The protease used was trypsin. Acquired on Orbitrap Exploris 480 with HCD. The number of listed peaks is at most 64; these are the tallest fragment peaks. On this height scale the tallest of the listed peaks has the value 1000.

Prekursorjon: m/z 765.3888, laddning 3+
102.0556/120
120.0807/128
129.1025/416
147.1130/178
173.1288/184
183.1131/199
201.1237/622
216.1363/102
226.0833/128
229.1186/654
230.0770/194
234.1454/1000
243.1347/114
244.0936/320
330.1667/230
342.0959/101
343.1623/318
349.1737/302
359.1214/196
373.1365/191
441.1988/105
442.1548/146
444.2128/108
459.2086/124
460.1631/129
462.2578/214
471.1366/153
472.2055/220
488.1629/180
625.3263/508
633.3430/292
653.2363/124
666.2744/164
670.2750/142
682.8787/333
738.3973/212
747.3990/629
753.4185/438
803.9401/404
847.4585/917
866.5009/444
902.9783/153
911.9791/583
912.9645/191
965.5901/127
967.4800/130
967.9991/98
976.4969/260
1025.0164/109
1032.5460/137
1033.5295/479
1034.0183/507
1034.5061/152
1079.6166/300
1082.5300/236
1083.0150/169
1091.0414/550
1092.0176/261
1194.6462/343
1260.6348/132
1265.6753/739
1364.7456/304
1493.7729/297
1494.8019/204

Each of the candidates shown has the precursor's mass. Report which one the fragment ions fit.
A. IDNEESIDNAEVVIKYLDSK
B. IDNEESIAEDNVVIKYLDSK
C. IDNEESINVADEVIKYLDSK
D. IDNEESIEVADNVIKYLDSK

Answer: D, IDNEESIEVADNVIKYLDSK. For the b and y ions, the match counts are 18 for A, 18 for B, 18 for C and 23 for D.

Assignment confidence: 99%
Interpreted peaks: 102.0556 imm. E, 129.1025 y1-H2O, 147.1130 y1, 201.1237 a2, 216.1363 y2-H2O, 226.0833 internal NE-H2O, 229.1186 b2, 230.0770 internal DN, 234.1454 y2, 243.1347 internal IE, 244.0936 internal NE, 330.1667 internal ESI, 343.1623 b3, 349.1737 y3, 359.1214 internal DNE, 373.1365 internal NEE, 444.2128 a4, 459.2086 internal EESI, 462.2578 y4, 472.2055 b4, 488.1629 internal DNEE, 625.3263 y5, 633.3430 y11^2, 670.2750 b6-H2O, 682.8787 y12^2, 738.3973 y13-H2O^2, 747.3990 y13^2, 753.4185 y6, 803.9401 y14^2, 847.4585 y15^2, 866.5009 y7, 902.9783 y16-H2O^2, 911.9791 y16^2, 976.4969 y17^2, 1025.0164 y18-NH3^2, 1033.5295 y18^2, 1079.6166 y9, 1082.5300 y19-NH3^2, 1091.0414 y19^2, 1194.6462 y10, 1265.6753 y11, 1364.7456 y12